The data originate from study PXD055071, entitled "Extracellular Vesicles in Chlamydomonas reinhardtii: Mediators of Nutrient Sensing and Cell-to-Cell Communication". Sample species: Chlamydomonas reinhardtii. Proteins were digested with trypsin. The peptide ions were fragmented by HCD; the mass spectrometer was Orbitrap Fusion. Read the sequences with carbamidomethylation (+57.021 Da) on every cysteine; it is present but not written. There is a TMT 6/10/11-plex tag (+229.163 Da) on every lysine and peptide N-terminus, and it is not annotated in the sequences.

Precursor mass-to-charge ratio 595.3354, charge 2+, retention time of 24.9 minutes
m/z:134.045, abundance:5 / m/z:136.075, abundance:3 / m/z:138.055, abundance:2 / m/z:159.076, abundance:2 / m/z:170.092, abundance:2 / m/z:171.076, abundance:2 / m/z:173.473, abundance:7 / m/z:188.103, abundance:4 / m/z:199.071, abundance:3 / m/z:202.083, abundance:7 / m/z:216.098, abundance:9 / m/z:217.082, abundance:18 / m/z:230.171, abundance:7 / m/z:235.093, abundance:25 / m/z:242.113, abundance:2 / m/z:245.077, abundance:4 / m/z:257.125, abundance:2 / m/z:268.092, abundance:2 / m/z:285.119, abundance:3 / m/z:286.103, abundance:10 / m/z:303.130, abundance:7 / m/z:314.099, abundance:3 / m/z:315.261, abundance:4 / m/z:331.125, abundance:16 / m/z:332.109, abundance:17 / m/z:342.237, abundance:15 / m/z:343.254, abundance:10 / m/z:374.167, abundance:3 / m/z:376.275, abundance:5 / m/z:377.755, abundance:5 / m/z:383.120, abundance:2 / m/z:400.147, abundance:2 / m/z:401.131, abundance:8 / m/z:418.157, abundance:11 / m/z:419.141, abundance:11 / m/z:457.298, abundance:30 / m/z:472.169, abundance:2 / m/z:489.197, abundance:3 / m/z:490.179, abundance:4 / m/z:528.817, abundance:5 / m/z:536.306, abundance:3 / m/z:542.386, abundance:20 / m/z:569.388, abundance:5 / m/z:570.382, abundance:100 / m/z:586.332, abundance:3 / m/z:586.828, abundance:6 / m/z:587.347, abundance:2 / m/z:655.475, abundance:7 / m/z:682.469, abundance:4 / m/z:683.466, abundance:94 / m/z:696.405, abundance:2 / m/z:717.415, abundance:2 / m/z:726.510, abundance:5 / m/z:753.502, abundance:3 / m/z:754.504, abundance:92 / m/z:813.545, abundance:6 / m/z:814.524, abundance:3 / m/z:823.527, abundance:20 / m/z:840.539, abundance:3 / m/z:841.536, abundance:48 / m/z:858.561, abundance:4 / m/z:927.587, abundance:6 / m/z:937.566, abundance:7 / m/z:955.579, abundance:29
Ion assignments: b3 = 570.382, b4 = 683.466, b5 = 754.504, b6 = 841.536, b2 = 457.298, b7 = 955.579, y2 = 235.093, b6-H2O = 823.527, a3 = 542.386, y2-H2O = 217.082, y3-NH3 = 332.109, y3-H2O = 331.125, y4-NH3 = 419.141, y4-H2O = 418.157, b1 = 343.254, int(NT) = 216.098, int(SN) = 202.083, b7-H2O = 937.566, whole tag = 230.171, int(SNT) = 303.130, a4 = 655.475, a6 = 813.545, parent-NH3(2+) = 586.828, a7 = 927.587, y1 = 134.045, a5 = 726.510, y5-NH3 = 490.179, int(NT-CO) = 188.103, a1 = 315.261, y5-H2O = 489.197, parent-H2O(2+) = 586.332, int(SNT-H2O) = 285.119, int(ASNT) = 374.167, int(AS) = 159.076
Likeliest peptide: INILASNTD - 99%
Modifications: only the fixed ones; Chemical formula: C48[13C]4H89N12[15N]O18; Monoisotopic mass: 1188.6553 Da; Backbone bonds with an ion: 8 of 8; Measured neutral mass: 1188.656 Da; Specificity: one end was not made by the enzyme; Stretches of unproven order: none